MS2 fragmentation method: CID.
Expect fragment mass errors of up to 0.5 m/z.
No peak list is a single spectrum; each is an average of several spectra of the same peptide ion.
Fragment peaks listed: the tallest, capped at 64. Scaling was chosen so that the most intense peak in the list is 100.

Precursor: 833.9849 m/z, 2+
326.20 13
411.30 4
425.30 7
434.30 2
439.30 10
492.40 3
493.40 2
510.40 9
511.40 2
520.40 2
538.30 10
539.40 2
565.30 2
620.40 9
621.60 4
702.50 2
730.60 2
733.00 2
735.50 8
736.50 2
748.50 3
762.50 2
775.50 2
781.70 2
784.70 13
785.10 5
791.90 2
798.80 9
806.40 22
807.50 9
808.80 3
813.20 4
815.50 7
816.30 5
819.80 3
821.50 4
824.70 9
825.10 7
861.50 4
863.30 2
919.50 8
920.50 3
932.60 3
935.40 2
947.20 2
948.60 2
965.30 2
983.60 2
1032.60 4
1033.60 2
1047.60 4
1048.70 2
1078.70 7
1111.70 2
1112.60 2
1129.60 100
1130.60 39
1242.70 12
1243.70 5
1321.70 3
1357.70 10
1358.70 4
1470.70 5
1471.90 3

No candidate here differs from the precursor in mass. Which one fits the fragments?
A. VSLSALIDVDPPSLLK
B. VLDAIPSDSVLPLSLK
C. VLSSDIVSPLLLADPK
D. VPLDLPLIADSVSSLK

D (VPLDLPLIADSVSSLK).

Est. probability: 99%
Fragment matches: y4 = 434.30; y6 = 620.40; y7 = 735.50; y8 = 806.40; y9 = 919.50; y10 = 1032.60; y11 = 1129.60; y11++ = 565.30; y12 = 1242.70; y13 = 1357.70; y15++ = 784.70; b4 = 425.30; b5 = 538.30; b7 = 748.50; b8 = 861.50; b9 = 932.60; b10 = 1047.60; y11-H2O = 1111.70; b5-H2O = 520.40; a5 = 510.40; p-H2O++ = 824.70; b5 isotope = 539.40; y6 isotope = 621.60; y7 isotope = 736.50; y8 isotope = 807.50; y9 isotope = 920.50; y10 isotope = 1033.60; b10 isotope = 1048.70; y11 isotope = 1130.60; y12 isotope = 1243.70; y13 isotope = 1358.70